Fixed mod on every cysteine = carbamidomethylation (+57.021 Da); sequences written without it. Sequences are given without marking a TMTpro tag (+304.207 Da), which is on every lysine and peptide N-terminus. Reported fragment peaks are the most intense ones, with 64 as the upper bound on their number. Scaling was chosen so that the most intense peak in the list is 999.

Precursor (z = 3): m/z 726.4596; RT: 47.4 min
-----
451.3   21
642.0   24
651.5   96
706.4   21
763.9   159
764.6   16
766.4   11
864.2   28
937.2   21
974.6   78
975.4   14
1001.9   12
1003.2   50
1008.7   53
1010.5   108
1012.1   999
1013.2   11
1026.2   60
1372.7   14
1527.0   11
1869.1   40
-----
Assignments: 763.9: b5++; 651.5: y3; 1008.7: y6; 864.2: b7++; 642.0: b3++; 706.4: b4++; 451.3: y1; 766.4: y4; 1527.0: b5
Sequence: KKLEDAEK
Confidence in the match: tentative
Other possibilities: KLKEDAEK [tentative]
More than one peptide fits the precursor and some of the fragments.

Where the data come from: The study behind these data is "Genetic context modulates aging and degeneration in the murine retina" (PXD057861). The sample was taken from Mus musculus. Sample details: material: retina; mixed conditions: nine mouse strains at 4, 12 and 18 months, both sexes, plus pooled carrier channel. The protease used was trypsin. Recorded with CID fragmentation (instrument: Orbitrap Eclipse). Expect fragment mass errors of up to 0.5 m/z.